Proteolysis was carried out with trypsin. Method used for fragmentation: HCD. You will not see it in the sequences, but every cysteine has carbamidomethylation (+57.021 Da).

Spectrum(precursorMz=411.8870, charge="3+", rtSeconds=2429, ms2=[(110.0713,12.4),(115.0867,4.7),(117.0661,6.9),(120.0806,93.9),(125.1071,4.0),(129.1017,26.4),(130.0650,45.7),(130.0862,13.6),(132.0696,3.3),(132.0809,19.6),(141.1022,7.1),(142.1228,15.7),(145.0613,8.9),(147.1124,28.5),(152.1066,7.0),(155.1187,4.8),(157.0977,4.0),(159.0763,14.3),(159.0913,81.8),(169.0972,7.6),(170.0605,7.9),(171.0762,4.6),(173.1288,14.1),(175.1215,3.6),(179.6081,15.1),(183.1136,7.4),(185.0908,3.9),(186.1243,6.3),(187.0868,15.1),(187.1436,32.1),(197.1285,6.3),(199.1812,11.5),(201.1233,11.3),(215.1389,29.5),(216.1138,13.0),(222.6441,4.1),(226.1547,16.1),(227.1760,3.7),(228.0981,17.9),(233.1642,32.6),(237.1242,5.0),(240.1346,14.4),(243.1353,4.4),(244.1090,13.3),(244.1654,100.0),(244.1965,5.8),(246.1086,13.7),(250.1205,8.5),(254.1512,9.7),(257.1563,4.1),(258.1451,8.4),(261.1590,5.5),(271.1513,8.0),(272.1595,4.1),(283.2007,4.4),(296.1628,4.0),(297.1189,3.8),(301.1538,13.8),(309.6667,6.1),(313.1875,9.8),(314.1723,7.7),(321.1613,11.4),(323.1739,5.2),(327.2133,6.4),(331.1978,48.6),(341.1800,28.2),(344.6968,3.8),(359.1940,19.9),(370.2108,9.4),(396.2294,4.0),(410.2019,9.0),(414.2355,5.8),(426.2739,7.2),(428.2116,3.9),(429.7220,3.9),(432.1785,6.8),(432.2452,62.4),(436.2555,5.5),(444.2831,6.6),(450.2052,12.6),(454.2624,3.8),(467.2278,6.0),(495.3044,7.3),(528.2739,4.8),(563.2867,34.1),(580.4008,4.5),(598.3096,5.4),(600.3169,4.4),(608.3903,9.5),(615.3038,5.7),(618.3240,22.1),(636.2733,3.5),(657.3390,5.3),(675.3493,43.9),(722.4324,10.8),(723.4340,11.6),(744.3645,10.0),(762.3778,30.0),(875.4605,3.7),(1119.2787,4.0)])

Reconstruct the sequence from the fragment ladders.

The precursor m/z of 411.8870 at charge 3+ translates to a neutral mass of 1232.639 Da.

y ladder, starting at 19.018 for water plus a proton, read from the C-terminus:
y1 147.1124: +128.0946 = K
y2 244.1654: +97.0530 = P
y3 331.1978: +87.0324 = S
y4 432.2452: +101.0474 = T
y5 618.3240: +186.0788 = W
y6 675.3493: +57.0253 = G
y7 762.3778: +87.0285 = S
y8 875.4605: +113.0827 = L/I
Gap between the last y ion and the whole peptide (MH+): 358.19 = residues not identified by this step

b ladder, read from the N-terminal end, beginning with a proton (1.007):
b2 215.1389: +214.1316 = a gap consistent with L/I + T
b3 272.1595: +57.0206 = G
b4 359.1940: +87.0345 = S

Putting the steps together: {214.1316}GSLSGWTSPK. This is not a full sequence. Each L may be isoleucine.

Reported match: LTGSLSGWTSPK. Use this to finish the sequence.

Gap 214.1316 -> LT (214.132)
The peptide's calculated mass is 1232.640 Da.

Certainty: firm, 99%
Fragment assignments:
ion	m/z
int. GS-CO	117.07
y1-H2O	129.10
y1-NH3	130.09
int. GS	145.06
y1	147.11
y3-H2O(2+)	157.10
int. TG	159.08
Imm-W	159.09
int. SL-CO	173.13
int. SL-H2O	183.11
int. SP	185.09
a2	187.14
b2-H2O	197.13
int. SL	201.12
b2	215.14
int. GW-CO	216.11
y2-H2O	226.15
int. TGS-H2O	228.10
int. GSL-H2O	240.13
int. GW	244.11
y2	244.17
int. TGS	246.11
b3-H2O	254.15
int. GSL	258.15
b3	272.16
y5-NH3(2+)	301.15
y5(2+)	309.67
y3-H2O	313.19
y3-NH3	314.17
y3	331.20
b4-H2O	341.18
b4	359.19
y4-H2O	414.24
y8-NH3(2+)	429.72
y4	432.25
b5-H2O	454.26
y5-H2O	600.32
y5	618.32
y6-H2O	657.34
y6	675.35
y7-H2O	744.36
y7	762.38
y8	875.46